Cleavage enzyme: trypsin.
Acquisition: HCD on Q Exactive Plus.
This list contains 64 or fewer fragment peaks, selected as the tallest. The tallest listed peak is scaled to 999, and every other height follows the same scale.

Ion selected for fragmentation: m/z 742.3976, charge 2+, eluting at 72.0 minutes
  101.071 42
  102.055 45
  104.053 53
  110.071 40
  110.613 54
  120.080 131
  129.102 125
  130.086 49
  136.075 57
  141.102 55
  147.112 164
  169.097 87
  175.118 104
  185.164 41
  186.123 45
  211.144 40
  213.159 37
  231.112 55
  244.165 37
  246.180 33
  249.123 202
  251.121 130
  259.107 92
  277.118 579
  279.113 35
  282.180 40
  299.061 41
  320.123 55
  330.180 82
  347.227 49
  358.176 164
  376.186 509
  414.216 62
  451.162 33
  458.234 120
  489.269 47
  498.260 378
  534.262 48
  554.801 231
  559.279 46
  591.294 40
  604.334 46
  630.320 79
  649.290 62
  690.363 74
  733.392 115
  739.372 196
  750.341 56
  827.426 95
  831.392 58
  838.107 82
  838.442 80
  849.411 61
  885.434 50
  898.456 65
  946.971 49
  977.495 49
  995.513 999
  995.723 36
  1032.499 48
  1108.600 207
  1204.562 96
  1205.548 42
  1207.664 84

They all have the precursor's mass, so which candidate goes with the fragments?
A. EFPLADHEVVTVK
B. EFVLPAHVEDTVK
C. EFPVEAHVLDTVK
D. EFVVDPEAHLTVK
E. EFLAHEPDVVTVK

Best fit: B
b and y ions with a match: 6 for A, 17 for B, 6 for C, 9 for D and 6 for E.

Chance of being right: 0.90
Assignments: y1 = 147.11, y2 = 246.18, y3 = 347.23, y5 = 591.29, y6 = 690.36, y7 = 827.43, y7(2+) = 414.22, y8 = 898.46, y9 = 995.51, y9(2+) = 498.26, y10 = 1108.60, y10(2+) = 554.80, y11 = 1207.66, y11(2+) = 604.33, b2 = 277.12, b3 = 376.19, b4 = 489.27, y1-H2O = 129.10, y1-NH3 = 130.09, y9-H2O = 977.50, b2-H2O = 259.11, b3-H2O = 358.18, a1 = 102.06, a2 = 249.12, p-H2O(2+) = 733.39, internal PA-CO = 141.10, internal PA = 169.10, internal VL-CO = 185.16, internal LP = 211.14, internal VL = 213.16, internal LPA = 282.18, internal PAHVE = 534.26, internal PAHVED = 649.29, immonium H = 110.07, immonium F = 120.08